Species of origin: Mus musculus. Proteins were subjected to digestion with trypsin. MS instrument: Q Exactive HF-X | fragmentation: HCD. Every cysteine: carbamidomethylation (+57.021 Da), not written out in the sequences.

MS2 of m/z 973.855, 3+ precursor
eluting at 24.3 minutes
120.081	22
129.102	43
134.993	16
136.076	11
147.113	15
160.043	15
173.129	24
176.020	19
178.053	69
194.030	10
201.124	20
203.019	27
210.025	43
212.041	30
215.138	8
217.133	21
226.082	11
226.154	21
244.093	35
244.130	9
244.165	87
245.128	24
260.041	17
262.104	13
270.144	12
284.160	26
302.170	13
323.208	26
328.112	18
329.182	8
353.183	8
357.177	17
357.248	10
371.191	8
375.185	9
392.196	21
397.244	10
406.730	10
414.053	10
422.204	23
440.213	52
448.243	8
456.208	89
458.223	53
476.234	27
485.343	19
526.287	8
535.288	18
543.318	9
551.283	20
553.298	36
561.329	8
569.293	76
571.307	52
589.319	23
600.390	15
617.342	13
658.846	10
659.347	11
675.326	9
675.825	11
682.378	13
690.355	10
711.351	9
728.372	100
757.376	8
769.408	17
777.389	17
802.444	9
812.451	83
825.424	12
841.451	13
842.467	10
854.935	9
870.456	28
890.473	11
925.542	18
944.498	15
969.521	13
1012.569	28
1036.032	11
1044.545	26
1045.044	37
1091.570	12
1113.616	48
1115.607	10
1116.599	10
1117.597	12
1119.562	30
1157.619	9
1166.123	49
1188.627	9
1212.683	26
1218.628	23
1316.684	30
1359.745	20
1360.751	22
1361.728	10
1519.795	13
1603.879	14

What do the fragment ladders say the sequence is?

Precursor at m/z 973.855 and 3+, hence neutral mass 2918.543 Da.

Series: y; read from: C-terminus; start: water plus a proton (19.018):
y1 147.113: +128.095 = K
y2 244.165: +97.052 = P
y3 357.248: +113.083 = L/I
y4 485.343: +128.095 = K
y? 812.451: +327.108 = an unassigned stretch
y? 925.542: +113.091 = L/I
y? 1012.569: +87.027 = S
y? 1113.616: +101.047 = T
y? 1212.683: +99.067 = V
y? 1359.745: +147.062 = F
y? 1603.879: +244.134 = a gap, perhaps F + P, or L/I + M
Intact peptide (MH+) less the final y ion: 1315.67 = an unassigned stretch

Start at 1.007 (a proton) and follow the b series from the N-terminus:
b? 262.104: +261.097 = a gap, perhaps C(+57.02) + T, or F + N, or M(+15.99) + N
b? 375.185: +113.081 = L/I
b? 476.234: +101.049 = T
b? 589.319: +113.085 = L/I
b? 1188.627: +599.308 = an unassigned stretch
b? 1316.684: +128.057 = Q

Partial sequence: [gap 261.097]LTL[gap 599.308]Q[gap 244.134]FVTSL[gap 327.108]KLPK. Each L may be isoleucine.

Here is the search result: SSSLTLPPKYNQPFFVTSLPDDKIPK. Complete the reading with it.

Gap 261.097 -> SSS (261.096)
Gap 599.308 -> PPKYN (599.307)
Gap 244.134 -> PF (244.121)
Gap 327.108 -> PDD (327.107)
Whole peptide: calculated 2918.543 Da, measured 2918.543.

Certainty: 0.99
Peak identities: 120.081 [F immonium]; 129.102 [y1-H2O]; 136.076 [Y immonium]; 147.113 [y1]; 226.154 [y2-H2O]; 244.093 [b3-H2O]; 244.165 [y2]; 262.104 [b3]; 284.160 [int. SLT-H2O]; 302.170 [int. SLT]; 323.208 [int. PPK]; 328.112 [int. PDD]; 357.177 [b4-H2O]; 357.248 [y3]; 375.185 [b4]; 392.196 [int. PFF]; 406.730 [y7^2]; 448.243 [a5]; 456.208 [int. PDDK]; 458.223 [b5-H2O]; 476.234 [b5]; 485.343 [y4]; 569.293 [int. PDDKI]; 571.307 [b6-H2O]; 589.319 [b6]; 658.846 [b12^2]; 659.347 [b12^2 M+1]; 728.372 [int. PPKYNQ]; 802.444 [y14^2]; 812.451 [y7]; 925.542 [y8]; 1012.569 [y9]; 1113.616 [y10]; 1117.597 [y19^2]; 1157.619 [y20-NH3^2]; 1166.123 [y20^2]; 1188.627 [b11]; 1212.683 [y11]; 1316.684 [b12]; 1359.745 [y12]; 1360.751 [y12 M+1]; 1603.879 [y14]